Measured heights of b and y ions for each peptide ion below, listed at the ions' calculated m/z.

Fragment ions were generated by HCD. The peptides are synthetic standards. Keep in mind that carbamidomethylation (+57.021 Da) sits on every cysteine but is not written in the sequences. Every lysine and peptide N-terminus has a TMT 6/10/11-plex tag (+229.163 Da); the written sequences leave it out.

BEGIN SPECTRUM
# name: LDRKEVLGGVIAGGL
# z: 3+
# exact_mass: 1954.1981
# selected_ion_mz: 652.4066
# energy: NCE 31
"Ion m/z","int","annotation"
"132.102","4199","y1"
"189.123","5200","y2"
"246.145","2800","y3"
"317.182","2100","y4"
"343.254","100","b1"
"430.266","400","y5"
"458.281","400","b2"
"550.845","500","b5++"
"600.379","400","b6++"
"614.382","100","b3"
"643.377","100","y8"
"656.921","600","b7++"
"685.432","400","b8++"
"713.943","2300","b9++"
"749.469","3401","y13++"
"763.477","10000","b10++"
"820.019","7998","b11++"
"855.530","5498","y10"
"884.048","3601","b13++"
"912.559","3000","b14++"
END SPECTRUM

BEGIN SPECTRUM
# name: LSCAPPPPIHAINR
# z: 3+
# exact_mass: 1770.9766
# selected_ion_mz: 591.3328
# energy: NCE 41
"Ion m/z","int","annotation"
"175.119","900","y1"
"289.162","300","y2"
"305.675","600","y5++"
"343.254","1200","b1"
"402.246","500","y3"
"410.743","400","y7++"
"430.286","1700","b2"
"459.269","900","y8++"
"473.283","1100","y4"
"507.796","200","y9++"
"590.317","6802","b3"
"610.342","1500","y5"
"661.354","10000","b4"
"723.426","600","y6"
"758.407","200","b5"
"820.479","3101","y7"
"917.532","2900","y8"
"1014.584","1200","y9"
"1111.637","200","y10"
END SPECTRUM

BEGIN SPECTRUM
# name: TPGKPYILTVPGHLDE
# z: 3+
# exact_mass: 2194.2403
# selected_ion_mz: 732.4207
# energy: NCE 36
"Ion m/z","int","annotation"
"148.060","300","y1"
"263.087","600","y2"
"331.218","3201","b1"
"376.171","200","y3"
"421.779","2200","b4++"
"470.305","100","b5++"
"513.230","1100","y4"
"551.837","3000","b6++"
"570.252","300","y5"
"608.379","5098","b7++"
"664.921","5601","b8++"
"667.305","3000","y6"
"715.445","10000","b9++"
"764.979","5200","b10++"
"766.373","200","y7"
"813.505","100","b11++"
"842.016","2300","b12++"
END SPECTRUM

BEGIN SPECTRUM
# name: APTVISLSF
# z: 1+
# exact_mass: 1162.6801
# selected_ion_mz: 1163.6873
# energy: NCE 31
"Ion m/z","int","annotation"
"253.118","500","y2"
"301.207","7002","b1"
"499.308","3101","b3"
"598.376","9800","b4"
"711.460","10000","b5"
"798.492","8701","b6"
"863.487","1100","y8"
"911.576","4399","b7"
"998.608","3899","b8"
END SPECTRUM